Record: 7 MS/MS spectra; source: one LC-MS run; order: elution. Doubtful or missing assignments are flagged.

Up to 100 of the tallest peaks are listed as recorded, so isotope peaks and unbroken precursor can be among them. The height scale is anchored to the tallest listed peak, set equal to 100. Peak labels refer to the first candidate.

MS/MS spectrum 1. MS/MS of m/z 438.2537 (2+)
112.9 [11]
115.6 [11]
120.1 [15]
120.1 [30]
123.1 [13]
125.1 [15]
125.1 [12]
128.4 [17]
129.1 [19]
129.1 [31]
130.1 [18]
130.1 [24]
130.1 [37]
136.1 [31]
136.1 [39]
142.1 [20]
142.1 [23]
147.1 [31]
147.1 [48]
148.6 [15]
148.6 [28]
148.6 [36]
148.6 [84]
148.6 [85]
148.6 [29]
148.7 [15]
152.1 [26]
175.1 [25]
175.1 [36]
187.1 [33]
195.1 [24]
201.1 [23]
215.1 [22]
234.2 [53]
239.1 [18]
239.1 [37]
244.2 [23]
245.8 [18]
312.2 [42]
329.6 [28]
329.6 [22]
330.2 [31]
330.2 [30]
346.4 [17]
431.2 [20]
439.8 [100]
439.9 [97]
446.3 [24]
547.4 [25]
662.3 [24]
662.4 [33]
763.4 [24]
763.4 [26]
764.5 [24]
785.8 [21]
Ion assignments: no ion series assigned
Assignment: no confident match

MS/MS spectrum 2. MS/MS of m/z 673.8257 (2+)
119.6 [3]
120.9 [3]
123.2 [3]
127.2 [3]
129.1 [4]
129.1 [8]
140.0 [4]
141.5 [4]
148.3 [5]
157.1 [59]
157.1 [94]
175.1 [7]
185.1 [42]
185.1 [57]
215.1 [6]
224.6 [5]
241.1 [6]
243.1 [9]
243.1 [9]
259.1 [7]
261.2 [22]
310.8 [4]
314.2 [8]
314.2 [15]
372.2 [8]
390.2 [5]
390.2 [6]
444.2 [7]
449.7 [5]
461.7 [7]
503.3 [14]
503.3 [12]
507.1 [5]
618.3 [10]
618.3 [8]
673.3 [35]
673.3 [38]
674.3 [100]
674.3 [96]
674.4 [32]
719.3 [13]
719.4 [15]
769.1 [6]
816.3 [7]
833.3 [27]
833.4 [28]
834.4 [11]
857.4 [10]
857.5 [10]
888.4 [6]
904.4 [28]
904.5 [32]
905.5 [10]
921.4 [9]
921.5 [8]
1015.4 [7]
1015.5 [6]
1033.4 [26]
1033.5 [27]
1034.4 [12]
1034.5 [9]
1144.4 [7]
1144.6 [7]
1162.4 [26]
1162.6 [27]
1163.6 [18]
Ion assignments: y1-H2O = 129.1; a2 = 157.1; b2 = 185.1; y2-H2O = 243.1; y2 = 261.2; b3 = 314.2; y3-H2O = 372.2; y3 = 390.2; y4 = 503.3; y5 = 618.3; y6 = 719.4; y7 = 833.4; y7 13C = 834.4; y8 = 904.5; y8 13C = 905.5; y9-H2O = 1015.4; y9 = 1033.5; y9 13C = 1034.4; y10-H2O = 1144.4; y10 = 1162.6; y10 13C = 1163.6
Assignment: ALEEANTDLENK
Confidence in the match: very strong
Lower-ranked matches: none

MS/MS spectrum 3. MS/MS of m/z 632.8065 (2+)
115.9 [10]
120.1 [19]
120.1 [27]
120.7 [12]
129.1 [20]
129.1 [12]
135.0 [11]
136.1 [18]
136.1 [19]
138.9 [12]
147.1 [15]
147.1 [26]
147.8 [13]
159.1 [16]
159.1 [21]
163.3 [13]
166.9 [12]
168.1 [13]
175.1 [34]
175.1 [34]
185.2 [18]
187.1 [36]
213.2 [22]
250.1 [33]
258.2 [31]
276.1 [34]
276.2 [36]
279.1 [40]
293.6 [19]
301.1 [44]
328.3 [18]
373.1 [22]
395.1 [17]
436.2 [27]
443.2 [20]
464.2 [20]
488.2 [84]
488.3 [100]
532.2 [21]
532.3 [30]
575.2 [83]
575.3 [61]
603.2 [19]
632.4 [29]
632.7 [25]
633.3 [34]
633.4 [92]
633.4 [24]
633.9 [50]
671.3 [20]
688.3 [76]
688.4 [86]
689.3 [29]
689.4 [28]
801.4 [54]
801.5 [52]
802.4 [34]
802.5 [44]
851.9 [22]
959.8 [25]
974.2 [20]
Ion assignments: y1-H2O = 129.1; immonium Y = 136.1; y1 = 147.1; a2 = 159.1; b2 = 187.1; y2 = 276.2; b3 = 301.1; y3-H2O = 373.1; a4 = 436.2; b4 = 464.2; y4 = 488.3; y5 = 575.2; y6-NH3 = 671.3; y6 = 688.4; y6 13C = 689.3; y7 = 801.4
Assignment: GENYILSPDEK
Confidence in the match: very strong
Lower-ranked matches: none

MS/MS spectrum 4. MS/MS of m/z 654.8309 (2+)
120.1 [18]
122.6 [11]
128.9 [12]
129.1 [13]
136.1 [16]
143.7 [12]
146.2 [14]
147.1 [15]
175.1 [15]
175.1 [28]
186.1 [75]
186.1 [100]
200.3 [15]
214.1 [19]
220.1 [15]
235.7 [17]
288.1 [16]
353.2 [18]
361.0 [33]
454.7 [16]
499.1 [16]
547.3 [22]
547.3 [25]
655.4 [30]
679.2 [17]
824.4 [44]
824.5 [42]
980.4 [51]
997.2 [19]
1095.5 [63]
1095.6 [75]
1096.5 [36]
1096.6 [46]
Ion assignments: immonium Y = 136.1; y1 = 175.1; a2 = 186.1; b2 = 214.1; y5 = 547.3; y7 = 824.4; y9 = 980.4; y10 = 1095.6; y10 13C = 1096.5
Assignment: NVDGVNYASITR
Confidence in the match: strong
Lower-ranked matches: none

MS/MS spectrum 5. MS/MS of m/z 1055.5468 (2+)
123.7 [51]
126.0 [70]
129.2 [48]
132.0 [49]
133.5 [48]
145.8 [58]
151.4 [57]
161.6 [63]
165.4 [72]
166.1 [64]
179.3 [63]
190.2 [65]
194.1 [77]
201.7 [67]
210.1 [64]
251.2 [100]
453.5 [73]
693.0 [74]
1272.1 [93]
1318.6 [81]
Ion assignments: no ion series assigned
Assignment: no confident match

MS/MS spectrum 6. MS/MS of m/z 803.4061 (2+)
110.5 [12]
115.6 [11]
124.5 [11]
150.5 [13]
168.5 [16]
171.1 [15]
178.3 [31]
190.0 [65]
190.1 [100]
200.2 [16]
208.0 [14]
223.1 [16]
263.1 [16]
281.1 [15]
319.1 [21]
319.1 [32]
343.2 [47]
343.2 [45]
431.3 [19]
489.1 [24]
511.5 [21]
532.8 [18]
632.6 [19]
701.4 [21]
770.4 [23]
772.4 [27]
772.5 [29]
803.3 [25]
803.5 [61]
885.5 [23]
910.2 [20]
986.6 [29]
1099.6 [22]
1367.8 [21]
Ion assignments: b1 = 190.1; b2 = 319.1; y3 = 343.2; b4-H2O = 489.1; y6 = 701.4; y7 = 772.5; y8 = 885.5; y9 = 986.6; y10 = 1099.6
Assignment: [Acetyl]-M[Oxidation]ESTLTLATEQPVK
Confidence in the match: very strong
Lower-ranked matches: none

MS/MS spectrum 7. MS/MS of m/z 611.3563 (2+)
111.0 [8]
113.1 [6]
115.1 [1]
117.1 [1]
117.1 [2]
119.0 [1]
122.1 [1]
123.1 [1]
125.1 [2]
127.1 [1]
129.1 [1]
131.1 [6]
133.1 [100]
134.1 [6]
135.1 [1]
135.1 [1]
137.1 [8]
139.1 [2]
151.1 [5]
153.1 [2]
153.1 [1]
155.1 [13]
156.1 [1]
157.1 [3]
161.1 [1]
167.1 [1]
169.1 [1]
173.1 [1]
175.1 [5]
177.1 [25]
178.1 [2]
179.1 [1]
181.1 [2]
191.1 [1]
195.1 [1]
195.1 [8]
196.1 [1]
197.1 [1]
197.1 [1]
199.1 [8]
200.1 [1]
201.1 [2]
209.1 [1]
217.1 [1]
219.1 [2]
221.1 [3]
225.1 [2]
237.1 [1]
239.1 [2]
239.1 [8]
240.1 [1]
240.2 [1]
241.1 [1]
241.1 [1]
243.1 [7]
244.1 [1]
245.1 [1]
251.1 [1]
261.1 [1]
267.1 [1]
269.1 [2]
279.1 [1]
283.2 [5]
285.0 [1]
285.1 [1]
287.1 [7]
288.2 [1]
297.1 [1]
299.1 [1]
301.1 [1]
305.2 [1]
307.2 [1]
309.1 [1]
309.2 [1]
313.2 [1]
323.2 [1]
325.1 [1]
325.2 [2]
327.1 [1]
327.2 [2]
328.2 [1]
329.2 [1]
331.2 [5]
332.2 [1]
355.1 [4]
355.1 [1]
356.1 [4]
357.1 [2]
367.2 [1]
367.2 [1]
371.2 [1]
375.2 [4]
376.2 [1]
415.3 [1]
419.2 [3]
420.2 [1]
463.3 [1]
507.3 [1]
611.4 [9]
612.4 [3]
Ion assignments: no ion series assigned
Assignment: not identified

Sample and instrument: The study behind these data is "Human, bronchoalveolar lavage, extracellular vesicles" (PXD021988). The material is from Homo sapiens. Case-control proteomics study of bronchoalveolar lavage from patients suspected of lung cancer, asking whether extracellular vesicle proteomes separate lung cancer from non-cancer cases. BAL was fractionated into depleted BAL, large and small extracellular vesicles; this deposit holds large extracellular vesicle runs from one control and one cancer patient. Sample conditions: material: bronchoalveolar lavage fluid; extract: large extracellular vesicles; clinical group: lung cancer. The digestion used trypsin. Instrument = Orbitrap Fusion Lumos. MS2 resolution: low (0.5 m/z tolerance).